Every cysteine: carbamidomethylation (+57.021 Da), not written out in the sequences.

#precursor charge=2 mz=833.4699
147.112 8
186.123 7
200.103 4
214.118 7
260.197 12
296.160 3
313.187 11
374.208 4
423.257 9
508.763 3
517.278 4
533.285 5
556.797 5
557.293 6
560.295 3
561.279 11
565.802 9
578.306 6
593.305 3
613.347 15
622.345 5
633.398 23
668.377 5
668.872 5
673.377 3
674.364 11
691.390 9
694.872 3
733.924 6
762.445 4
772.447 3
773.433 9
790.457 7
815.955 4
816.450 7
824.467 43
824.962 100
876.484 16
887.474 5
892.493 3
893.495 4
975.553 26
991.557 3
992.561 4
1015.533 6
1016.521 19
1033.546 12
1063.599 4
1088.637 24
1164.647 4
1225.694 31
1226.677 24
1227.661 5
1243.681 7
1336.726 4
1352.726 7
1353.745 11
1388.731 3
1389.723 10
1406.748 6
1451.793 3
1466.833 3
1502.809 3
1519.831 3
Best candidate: QALQHLVNEPLYLK (prob. 99%)
Formula: C77H124N20O21
Monoisotopic mass: 1664.9250 Da
Error: +0.2 ppm
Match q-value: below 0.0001
Protein: Bacterial extracellular solute-binding protein (FEAC_15970, A0A0D8FTR0)
Protein's organism: Ferrimicrobium acidiphilum
Neutral mass: 1664.925 Da
Peak assignments: 147.112 is y1 | 260.197 is y2 | 423.257 is y3 | 633.398 is y5 | 762.445 is y6 | 876.484 is y7 | 975.553 is y8 | 1088.637 is y9 | 1225.694 is y10 | 613.347 is y10^2+ | 1353.745 is y11 | 1466.833 is y12 | 733.924 is y12^2+ | 200.103 is b2 | 313.187 is b3 | 578.306 is b5 | 691.390 is b6 | 790.457 is b7 | 1033.546 is b9 | 517.278 is b9^2+ | 565.802 is b10^2+ | 1243.681 is b11 | 622.345 is b11^2+ | 1406.748 is b12 | 1519.831 is b13 | 1336.726 is y11-NH3 | 668.377 is y11-H2O^2+ | 668.872 is y11-NH3^2+ | 296.160 is b3-NH3 | 560.295 is b5-H2O | 561.279 is b5-NH3 | 673.377 is b6-H2O | 674.364 is b6-NH3 | 772.447 is b7-H2O | 773.433 is b7-NH3 | 887.474 is b8-NH3 | 1015.533 is b9-H2O | 1016.521 is b9-NH3 | 508.763 is b9-NH3^2+ | 556.797 is b10-H2O^2+ | 557.293 is b10-NH3^2+ | 1388.731 is b12-H2O | 1389.723 is b12-NH3 | 694.872 is b12-H2O^2+ | 1502.809 is b13-NH3 | 824.467 is prec-H2O^2+ | 824.962 is prec-NH3^2+ | 186.123 is int. VN-CO | 214.118 is int. VN | 374.208 is int. PLY

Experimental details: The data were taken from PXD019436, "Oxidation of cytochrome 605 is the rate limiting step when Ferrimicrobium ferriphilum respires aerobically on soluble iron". The biological source of the sample is Ferrimicrobium acidiphilum DSM 19497. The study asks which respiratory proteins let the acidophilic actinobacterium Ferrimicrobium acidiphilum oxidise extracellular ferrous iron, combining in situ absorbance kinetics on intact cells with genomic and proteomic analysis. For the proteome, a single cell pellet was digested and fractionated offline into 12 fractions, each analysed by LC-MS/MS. Sample conditions: strain: DSM 19497; material: cells. The proteins underwent trypsin digestion. These are HCD spectra acquired on Orbitrap Fusion.